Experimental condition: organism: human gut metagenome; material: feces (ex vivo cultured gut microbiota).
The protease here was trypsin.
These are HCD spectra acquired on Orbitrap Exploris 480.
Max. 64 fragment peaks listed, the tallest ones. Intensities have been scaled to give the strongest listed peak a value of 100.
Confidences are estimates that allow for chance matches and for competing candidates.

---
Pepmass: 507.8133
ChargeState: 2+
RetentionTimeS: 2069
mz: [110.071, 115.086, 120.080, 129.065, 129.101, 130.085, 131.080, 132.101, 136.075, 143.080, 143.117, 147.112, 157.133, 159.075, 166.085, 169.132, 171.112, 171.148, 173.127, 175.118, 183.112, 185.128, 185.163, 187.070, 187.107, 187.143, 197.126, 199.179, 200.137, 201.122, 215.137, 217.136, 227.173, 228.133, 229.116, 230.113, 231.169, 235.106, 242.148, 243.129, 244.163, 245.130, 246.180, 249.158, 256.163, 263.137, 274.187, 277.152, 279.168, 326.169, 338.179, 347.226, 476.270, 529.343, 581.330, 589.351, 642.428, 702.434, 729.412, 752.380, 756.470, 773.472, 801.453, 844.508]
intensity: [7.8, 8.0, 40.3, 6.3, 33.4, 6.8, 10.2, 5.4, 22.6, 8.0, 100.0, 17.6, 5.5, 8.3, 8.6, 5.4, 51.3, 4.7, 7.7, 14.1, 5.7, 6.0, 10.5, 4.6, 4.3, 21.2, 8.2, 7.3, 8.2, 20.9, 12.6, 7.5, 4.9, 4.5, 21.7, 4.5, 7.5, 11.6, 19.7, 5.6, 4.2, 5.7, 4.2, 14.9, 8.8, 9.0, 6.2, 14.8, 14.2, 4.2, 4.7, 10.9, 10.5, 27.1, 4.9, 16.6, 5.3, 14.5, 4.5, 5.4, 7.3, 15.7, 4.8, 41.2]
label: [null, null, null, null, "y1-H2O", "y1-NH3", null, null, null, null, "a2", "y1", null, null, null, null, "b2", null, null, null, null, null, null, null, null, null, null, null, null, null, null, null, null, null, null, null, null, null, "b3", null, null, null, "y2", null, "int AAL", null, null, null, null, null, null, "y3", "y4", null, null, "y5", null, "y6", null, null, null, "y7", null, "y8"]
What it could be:
  AVAALLETVK 99%
Formula: C46H83N11O14
Monoisotopic mass: 1013.6121 Da
Mass error: -0.0 ppm
Cleavages seen: 8 of 9
Precursor neutral mass: 1013.612 Da
Residues the ladder does not order: A1-V2